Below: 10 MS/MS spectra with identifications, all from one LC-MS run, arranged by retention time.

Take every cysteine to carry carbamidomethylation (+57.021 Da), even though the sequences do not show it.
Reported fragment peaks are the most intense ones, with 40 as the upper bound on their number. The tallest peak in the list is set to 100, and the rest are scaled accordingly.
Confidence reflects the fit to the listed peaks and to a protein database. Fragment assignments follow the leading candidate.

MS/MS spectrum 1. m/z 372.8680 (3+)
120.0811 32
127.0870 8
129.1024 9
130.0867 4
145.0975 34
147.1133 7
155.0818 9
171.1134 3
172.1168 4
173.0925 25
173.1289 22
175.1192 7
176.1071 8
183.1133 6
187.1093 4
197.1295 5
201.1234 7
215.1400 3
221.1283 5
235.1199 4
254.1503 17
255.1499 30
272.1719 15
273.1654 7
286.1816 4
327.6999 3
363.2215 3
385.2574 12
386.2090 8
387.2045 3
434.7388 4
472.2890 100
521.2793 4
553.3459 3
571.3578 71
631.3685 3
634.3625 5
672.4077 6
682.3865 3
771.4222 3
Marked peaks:
- imm F, 120.0811
- y_1-H2O, 129.1024
- y_1-NH3, 130.0867
- y_1, 147.1133
- a_2, 221.1283
- y_6(2+), 386.2090
- y_7(2+), 434.7388
- y_4, 521.2793
- y_5, 634.3625
- y_6, 771.4222
Assignment: FTPHLTCIK
Confidence: 90%
PTMs: only the fixed ones | Precursor error: +2.2 ppm | Explained intensity: 16% | Bonds covered: 5 of 8

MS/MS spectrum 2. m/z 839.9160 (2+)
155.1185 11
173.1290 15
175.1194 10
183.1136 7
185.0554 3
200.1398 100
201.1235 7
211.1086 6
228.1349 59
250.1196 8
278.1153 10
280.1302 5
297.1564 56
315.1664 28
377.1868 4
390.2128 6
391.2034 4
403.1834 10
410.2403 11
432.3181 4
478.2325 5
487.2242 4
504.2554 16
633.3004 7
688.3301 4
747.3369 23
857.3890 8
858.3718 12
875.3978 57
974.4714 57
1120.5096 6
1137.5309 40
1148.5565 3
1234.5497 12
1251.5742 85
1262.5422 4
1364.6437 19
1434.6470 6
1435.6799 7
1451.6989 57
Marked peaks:
- IS-CO internal, 173.1290
- y_1, 175.1194
- IS-H2O internal, 183.1136
- a_2, 200.1398
- IS internal, 201.1235
- b_2-NH3, 211.1086
- b_2, 228.1349
- NY-CO internal, 250.1196
- NY internal, 278.1153
- b_3-H2O, 297.1564
- b_3, 315.1664
- y_3, 390.2128
- b_4-H2O, 410.2403
- SINY internal, 478.2325
- y_4-NH3, 487.2242
- y_4, 504.2554
- y_5, 633.3004
- b_6-NH3, 688.3301
- y_6, 747.3369
- y_7-H2O, 857.3890
- y_7-NH3, 858.3718
- y_7, 875.3978
- y_8, 974.4714
- y_9-NH3, 1120.5096
- y_9, 1137.5309
- y_10-NH3, 1234.5497
- y_10, 1251.5742
- y_11, 1364.6437
- y_12-NH3, 1434.6470
- y_12, 1451.6989
Assignment: NISINYVQNENTNR
Confidence: 99%
PTMs: none | Precursor error: +6.2 ppm | Explained intensity: 93% | Bonds covered: 11 of 13

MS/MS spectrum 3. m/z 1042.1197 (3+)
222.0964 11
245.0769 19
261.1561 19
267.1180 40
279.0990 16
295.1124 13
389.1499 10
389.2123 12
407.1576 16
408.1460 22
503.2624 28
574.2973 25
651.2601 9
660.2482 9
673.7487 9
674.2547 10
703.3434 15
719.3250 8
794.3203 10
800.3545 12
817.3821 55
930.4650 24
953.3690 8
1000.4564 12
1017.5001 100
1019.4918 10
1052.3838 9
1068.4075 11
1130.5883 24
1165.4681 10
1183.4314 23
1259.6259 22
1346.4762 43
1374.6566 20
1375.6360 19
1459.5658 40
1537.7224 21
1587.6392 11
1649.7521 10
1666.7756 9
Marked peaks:
- ED internal, 245.0769
- y_2, 261.1561
- a_2, 267.1180
- DY internal, 279.0990
- b_2, 295.1124
- y_3, 389.2123
- QYD internal, 407.1576
- y_4, 503.2624
- y_5, 574.2973
- b_11(2+), 673.7487
- b_11(2+) isotope, 674.2547
- y_6, 703.3434
- b_13(2+), 794.3203
- y_7-NH3, 800.3545
- y_7, 817.3821
- y_8, 930.4650
- b_8, 953.3690
- y_9-NH3, 1000.4564
- y_9, 1017.5001
- b_9, 1068.4075
- y_10, 1130.5883
- b_10, 1183.4314
- y_11, 1259.6259
- b_11, 1346.4762
- y_12, 1374.6566
- b_12, 1459.5658
- y_13, 1537.7224
- b_13, 1587.6392
Assignment: MYGDDNKEDDYIQYDEISINEANQNK
Confidence: 99%
PTMs: none | Precursor error: +3.9 ppm | Explained intensity: 83% | Bonds covered: 18 of 25

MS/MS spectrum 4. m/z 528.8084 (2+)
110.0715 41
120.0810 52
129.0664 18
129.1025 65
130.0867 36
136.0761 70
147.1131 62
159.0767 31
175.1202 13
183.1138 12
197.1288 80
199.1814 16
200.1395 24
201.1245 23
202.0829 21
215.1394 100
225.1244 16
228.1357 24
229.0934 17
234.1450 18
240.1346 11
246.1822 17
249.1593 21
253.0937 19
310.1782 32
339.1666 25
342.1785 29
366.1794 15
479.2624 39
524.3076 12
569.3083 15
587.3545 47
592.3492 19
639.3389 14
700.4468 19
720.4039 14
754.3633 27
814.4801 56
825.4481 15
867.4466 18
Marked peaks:
- y_1-H2O, 129.1025
- y_1-NH3, 130.0867
- y_1, 147.1131
- a_2, 215.1394
- b_2-H2O, 225.1244
- y_2, 246.1822
- b_3-H2O, 339.1666
- NIN internal, 342.1785
- y_5, 587.3545
- y_6, 700.4468
- y_7, 814.4801
Assignment: EININNIVK
Confidence: 99%
PTMs: none | Precursor error: +4.5 ppm | Explained intensity: 39% | Bonds covered: 5 of 8

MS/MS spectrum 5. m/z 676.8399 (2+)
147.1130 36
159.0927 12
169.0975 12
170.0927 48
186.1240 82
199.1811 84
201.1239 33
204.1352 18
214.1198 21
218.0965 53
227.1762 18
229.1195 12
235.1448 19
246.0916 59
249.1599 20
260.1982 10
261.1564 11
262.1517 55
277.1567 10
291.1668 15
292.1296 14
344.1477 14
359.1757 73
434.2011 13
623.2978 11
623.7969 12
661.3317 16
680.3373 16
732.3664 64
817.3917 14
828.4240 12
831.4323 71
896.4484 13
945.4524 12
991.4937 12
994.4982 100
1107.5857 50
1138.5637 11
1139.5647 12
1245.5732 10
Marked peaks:
- a_2, 218.0965
- b_2, 246.0916
- LY-CO internal, 249.1599
- y_2, 262.1517
- LY internal, 277.1567
- b_3, 359.1757
- y_4, 434.2011
- y_6, 661.3317
- y_7, 732.3664
- y_8, 831.4323
- y_9, 994.4982
- y_10, 1107.5857
Assignment: NMLYVANIGDSR
Confidence: 99%
PTMs: none | Precursor error: +7.2 ppm | Explained intensity: 50% | Bonds covered: 7 of 11

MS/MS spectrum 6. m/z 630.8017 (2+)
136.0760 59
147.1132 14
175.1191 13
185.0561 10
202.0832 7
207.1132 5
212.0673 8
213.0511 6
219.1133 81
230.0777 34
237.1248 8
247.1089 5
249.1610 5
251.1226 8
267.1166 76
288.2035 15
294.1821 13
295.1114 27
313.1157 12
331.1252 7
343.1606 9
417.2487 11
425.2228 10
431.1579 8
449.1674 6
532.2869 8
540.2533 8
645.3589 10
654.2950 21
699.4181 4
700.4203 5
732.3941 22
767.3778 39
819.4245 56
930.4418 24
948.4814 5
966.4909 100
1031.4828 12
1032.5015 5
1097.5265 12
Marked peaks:
- imm Y, 136.0760
- y_1, 175.1191
- a_2, 267.1166
- y_2, 288.2035
- b_2, 295.1114
- y_3, 417.2487
- y_5, 645.3589
- y_6, 732.3941
- y_7, 819.4245
- y_8-H2O, 948.4814
- y_8, 966.4909
- y_9, 1097.5265
Assignment: YMFSSIDEIR
Confidence: 99%
PTMs: none | Precursor error: +2.6 ppm | Explained intensity: 52% | Bonds covered: 8 of 9
Further peaks fit a co-eluting peptide: DNTYLNDMFK (2+, m/z 630.78): y_1 147.1132, b_2 230.0777, y_2 294.1821, b_3 331.1252, y_3 425.2228, y_4 540.2533, y_5 654.2950, y_6 767.3778, y_7 930.4418, y_8 1031.4828

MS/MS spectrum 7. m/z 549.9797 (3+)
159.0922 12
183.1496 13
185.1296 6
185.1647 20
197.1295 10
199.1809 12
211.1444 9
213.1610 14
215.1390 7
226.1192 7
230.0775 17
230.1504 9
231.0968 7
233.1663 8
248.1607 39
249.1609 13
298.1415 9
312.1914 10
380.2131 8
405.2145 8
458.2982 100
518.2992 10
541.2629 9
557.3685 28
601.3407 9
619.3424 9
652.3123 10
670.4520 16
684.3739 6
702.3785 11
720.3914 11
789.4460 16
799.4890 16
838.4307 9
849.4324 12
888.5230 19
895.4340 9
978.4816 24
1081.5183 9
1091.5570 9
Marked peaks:
- PI-CO internal, 183.1496
- IV-CO internal, 185.1647
- VP internal, 197.1295
- PI internal, 211.1444
- IV internal, 213.1610
- LT internal, 215.1390
- y_2-H2O, 230.1504
- TE internal, 231.0968
- y_2, 248.1607
- PIT internal, 312.1914
- b_3, 405.2145
- y_4, 458.2982
- b_4, 518.2992
- y_5, 557.3685
- b_5-H2O, 601.3407
- b_5, 619.3424
- y_6, 670.4520
- b_6-H2O, 702.3785
- b_6, 720.3914
- y_7, 799.4890
- b_7, 849.4324
- b_8, 978.4816
- b_9, 1091.5570
Assignment: KFELTTEEIVPITK
Confidence: 99%
PTMs: none | Precursor error: +2.5 ppm | Explained intensity: 69% | Bonds covered: 9 of 13

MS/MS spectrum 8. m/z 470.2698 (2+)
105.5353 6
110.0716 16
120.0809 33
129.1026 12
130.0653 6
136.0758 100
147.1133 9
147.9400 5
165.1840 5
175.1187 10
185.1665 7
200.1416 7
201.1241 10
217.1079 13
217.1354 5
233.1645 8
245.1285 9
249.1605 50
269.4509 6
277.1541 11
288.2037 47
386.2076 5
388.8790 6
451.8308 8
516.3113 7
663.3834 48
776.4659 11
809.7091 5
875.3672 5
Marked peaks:
- imm F, 120.0809
- imm Y, 136.0758
- y_1, 175.1187
- a_2, 249.1605
- b_2, 277.1541
- y_2, 288.2037
- y_3-NH3, 386.2076
- y_4, 516.3113
- y_5, 663.3834
- y_6, 776.4659
Assignment: YLFLDIR
Confidence: 99%
PTMs: none | Precursor error: +2.7 ppm | Explained intensity: 69% | Bonds covered: 5 of 6

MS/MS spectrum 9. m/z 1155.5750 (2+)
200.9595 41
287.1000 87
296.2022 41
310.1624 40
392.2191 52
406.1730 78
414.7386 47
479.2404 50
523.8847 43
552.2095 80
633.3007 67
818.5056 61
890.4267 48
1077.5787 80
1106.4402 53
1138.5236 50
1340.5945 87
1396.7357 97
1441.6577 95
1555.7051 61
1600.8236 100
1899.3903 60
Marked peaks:
- b_3, 287.1000
- y_4, 392.2191
- y_8, 818.5056
- y_11, 1077.5787
- y_14, 1396.7357
- y_16, 1600.8236
Assignment: DGNFYLGFGYVGSDSLLLSTGK
Confidence: 90%
PTMs: none | Precursor error: +6.0 ppm | Explained intensity: 34% | Bonds covered: 6 of 21

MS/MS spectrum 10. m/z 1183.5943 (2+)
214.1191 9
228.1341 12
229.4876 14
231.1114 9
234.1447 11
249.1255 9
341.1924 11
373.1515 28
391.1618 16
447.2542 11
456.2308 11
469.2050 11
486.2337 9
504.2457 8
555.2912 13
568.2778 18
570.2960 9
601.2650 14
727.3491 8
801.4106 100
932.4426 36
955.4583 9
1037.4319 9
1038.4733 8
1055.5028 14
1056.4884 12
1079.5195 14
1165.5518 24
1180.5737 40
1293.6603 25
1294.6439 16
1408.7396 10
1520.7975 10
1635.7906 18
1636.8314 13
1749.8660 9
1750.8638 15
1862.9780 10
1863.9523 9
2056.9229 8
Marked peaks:
- NV internal, 214.1191
- NL internal, 228.1341
- y_2, 234.1447
- a_2, 249.1255
- b_3-H2O, 373.1515
- b_3, 391.1618
- y_4, 447.2542
- PQEN internal, 469.2050
- b_4-H2O, 486.2337
- b_4, 504.2457
- b_5-NH3, 601.2650
- y_7, 801.4106
- y_8, 932.4426
- b_9-H2O, 1055.5028
- b_9-NH3, 1056.4884
- y_9, 1079.5195
- y_10, 1180.5737
- y_11, 1293.6603
- y_13, 1520.7975
- y_14, 1635.7906
Assignment: EFNLNLDNLITFMPQENVSK
Confidence: 99%
PTMs: none | Precursor error: +4.9 ppm | Explained intensity: 64% | Bonds covered: 11 of 19

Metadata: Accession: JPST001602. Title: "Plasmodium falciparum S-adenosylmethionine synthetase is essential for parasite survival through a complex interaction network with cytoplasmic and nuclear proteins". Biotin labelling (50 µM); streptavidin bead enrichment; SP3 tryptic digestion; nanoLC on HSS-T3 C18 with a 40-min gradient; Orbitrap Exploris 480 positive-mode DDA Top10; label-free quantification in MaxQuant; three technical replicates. Experimental condition: organism: Plasmodium falciparum; strain: NF54; extract: streptavidin pull-down of biotinylated proteins; method: nanoLC-MS/MS Orbitrap Exploris 480 DDA positive mode. Proteins were cut into peptides with trypsin. Spectra were acquired by HCD fragmentation.